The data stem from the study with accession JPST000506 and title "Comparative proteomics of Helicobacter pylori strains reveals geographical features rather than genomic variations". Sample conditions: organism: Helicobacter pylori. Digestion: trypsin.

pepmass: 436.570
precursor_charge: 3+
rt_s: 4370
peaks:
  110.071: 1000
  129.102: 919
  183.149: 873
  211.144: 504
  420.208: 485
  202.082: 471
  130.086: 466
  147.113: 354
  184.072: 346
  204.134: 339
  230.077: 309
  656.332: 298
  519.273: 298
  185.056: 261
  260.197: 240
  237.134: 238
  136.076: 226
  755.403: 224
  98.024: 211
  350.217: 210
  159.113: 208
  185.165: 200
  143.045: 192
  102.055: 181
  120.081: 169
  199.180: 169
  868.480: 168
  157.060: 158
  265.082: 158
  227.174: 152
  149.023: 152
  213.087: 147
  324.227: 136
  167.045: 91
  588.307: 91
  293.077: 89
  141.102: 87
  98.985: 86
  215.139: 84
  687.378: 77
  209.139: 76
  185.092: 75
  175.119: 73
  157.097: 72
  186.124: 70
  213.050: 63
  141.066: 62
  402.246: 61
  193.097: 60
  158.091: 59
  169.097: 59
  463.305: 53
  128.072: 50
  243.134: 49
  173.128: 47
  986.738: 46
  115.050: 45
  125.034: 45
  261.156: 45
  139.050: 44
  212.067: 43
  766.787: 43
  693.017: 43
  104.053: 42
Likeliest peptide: NDPIIVHVSE(cam)K [fair]
Precursor neutral mass: 1306.688 Da
Assigned peaks: Imm-H (110.071), y_1-H2O (129.102), y_1-NH3 (130.086), y_1 (147.113), a_2 (202.082), b_2-H2O (212.067), b_2-NH3 (213.050), b_2 (230.077), PII internal (324.227), IVH internal (350.217), y_3 (420.208), IIVH internal (463.305), y_4 (519.273), y_5 (656.332), y_6 (755.403), y_7 (868.480)